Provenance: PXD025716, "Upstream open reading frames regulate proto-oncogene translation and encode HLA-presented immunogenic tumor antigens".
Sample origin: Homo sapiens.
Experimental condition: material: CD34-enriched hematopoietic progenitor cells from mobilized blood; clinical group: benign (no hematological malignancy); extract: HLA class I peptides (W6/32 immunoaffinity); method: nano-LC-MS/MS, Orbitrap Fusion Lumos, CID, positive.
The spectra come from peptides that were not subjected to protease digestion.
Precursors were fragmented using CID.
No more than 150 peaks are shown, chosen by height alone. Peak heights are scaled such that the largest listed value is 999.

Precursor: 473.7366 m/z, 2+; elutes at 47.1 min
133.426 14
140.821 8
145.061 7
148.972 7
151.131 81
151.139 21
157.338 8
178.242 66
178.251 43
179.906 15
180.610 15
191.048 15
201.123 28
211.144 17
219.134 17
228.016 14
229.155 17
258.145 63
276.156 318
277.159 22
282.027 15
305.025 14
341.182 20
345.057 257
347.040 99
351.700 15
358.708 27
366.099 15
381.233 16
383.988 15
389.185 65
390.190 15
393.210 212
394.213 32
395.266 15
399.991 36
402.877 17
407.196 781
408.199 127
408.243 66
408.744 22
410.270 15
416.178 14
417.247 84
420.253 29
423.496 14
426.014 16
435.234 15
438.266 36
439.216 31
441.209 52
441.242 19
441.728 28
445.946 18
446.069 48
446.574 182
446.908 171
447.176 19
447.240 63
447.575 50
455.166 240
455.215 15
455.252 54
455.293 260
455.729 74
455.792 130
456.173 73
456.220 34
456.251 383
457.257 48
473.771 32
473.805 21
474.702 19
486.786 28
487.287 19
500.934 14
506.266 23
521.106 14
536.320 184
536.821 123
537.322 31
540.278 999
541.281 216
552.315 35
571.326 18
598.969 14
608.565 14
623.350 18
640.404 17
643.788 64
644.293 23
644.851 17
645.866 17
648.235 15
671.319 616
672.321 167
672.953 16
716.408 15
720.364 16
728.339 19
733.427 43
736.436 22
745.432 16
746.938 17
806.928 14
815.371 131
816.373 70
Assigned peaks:
145.06 → internal GS
201.12 → y2-H2O
219.13 → y2
258.15 → y3-H2O
276.16 → y3
277.16 → y3 13C
389.19 → y4-H2O
390.19 → y4-H2O 13C
407.20 → y4
408.20 → y4 13C
441.21 → b4
506.27 → y5
540.28 → b5
541.28 → b5 13C
671.32 → b6
672.32 → b6 13C
728.34 → b7
815.37 → b8
816.37 → b8 13C
Ranked matches: {"SPQQVMGSL": "secure"}
Calculated monoisotopic mass: 945.4590 Da | Precursor error: -0.3 ppm | Measured neutral mass: 945.459 Da | Order taken from the database: S1-Q4